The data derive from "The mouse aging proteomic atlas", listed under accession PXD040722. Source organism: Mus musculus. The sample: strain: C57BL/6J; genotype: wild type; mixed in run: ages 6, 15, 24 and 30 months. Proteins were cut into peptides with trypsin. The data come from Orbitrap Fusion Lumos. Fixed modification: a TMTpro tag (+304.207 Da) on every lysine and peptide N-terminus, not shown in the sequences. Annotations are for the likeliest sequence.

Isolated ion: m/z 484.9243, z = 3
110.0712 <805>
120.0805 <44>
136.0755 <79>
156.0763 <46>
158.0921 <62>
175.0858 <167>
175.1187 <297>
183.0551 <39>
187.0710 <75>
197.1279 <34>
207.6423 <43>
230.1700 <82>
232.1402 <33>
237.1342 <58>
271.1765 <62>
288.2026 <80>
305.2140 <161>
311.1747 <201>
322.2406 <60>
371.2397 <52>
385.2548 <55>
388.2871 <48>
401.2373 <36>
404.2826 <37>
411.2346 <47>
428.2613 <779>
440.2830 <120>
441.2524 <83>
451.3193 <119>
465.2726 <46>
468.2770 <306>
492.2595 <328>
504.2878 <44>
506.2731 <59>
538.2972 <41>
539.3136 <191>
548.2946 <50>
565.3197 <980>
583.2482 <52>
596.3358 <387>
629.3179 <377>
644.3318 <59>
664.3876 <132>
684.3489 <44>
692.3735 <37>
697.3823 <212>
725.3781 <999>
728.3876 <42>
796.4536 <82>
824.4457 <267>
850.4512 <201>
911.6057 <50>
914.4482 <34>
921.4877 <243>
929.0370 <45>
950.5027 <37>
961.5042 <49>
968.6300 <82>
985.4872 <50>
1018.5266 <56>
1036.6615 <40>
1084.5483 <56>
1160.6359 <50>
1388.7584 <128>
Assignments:
y1 +R	175.1187
y2 +I	288.2026
y4 +GM[Oxidation]	492.2595
y5 +H	629.3179
y6 +V	728.3876
y8 +GE	914.4482
y9 +A	985.4872
b1 +Y	468.2770
b2 +A	539.3136
b3 +G	596.3358
b4 +E	725.3781
b5 +V	824.4457
b6 +H	961.5042
b7 +G	1018.5266
y1-NH3	158.0921
y2-NH3	271.1765
y3-CH4SO	371.2397
y4-CH4SO	428.2613
y5-CH4SO	565.3197
y6-CH4SO	664.3876
y8-CH4SO	850.4512
y9-CH4SO	921.4877
a1	440.2830
a4	697.3823
a5	796.4536
GE internal	187.0710
VH internal	237.1342
imm H	110.0712
imm Y	136.0755
intact tag	305.2140
Leading candidate: YAGEVHGM[Oxidation]IR - 99%
Modified residues: oxidation on M8; Formula: C57[13C]7H102N16[15N]2O18S; Calculated mass: 1451.7516 Da; Mass error: -0.3 ppm; Intensity explained: 78%; Backbone bonds with an ion: 9 of 9; From protein: Phosphatidylinositol 4-kinase alpha (Pi4ka, E9Q3L2); Residues: 1152-1161; Organism: Mus musculus; Measured neutral mass: 1451.751 Da; Residues the ladder does not order: none